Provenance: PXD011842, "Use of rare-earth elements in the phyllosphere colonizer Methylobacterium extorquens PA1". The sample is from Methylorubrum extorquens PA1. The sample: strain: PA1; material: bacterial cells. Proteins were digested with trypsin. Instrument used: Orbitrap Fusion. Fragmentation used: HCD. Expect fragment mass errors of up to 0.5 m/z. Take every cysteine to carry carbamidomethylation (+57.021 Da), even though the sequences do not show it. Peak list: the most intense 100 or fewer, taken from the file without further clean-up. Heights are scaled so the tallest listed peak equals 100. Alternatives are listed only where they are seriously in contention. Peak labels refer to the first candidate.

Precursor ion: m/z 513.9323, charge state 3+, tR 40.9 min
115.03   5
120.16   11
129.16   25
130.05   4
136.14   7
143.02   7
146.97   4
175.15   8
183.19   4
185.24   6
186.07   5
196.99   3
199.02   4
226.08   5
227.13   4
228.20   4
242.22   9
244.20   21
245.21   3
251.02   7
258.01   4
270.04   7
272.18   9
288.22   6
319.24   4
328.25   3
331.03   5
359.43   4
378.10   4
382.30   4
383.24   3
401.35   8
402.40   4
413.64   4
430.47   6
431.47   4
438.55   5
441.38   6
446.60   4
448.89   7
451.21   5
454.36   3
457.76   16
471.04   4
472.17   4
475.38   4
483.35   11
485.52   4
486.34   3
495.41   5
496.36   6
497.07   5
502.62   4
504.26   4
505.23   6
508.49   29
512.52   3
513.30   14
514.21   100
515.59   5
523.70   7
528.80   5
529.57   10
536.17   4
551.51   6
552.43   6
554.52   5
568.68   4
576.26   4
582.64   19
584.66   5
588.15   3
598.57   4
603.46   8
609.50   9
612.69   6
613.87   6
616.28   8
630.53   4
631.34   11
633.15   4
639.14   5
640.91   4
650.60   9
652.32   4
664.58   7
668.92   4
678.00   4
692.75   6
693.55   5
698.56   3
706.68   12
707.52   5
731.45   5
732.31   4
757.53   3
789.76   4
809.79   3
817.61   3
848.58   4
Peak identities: imm(Y) (136.14); y1 (175.15); y2 (288.22); y6++ (382.30); y3 (401.35); y4 (529.57); y11++ (678.00); y12++ (706.68)
Candidates:
1) KGMSEDEAYKLLR (high, 99%)
Mods: none; Molecular formula: C66H110N18O22S; Calculated monoisotopic mass: 1538.7763 Da; Intensity explained: 8%; Bonds covered: 7 of 12; Protein: ANTAR domain-containing protein (BK022_01320, A0A1S1PAY7); Protein's organism: Methylorubrum extorquens; Observed mass: 1538.775 Da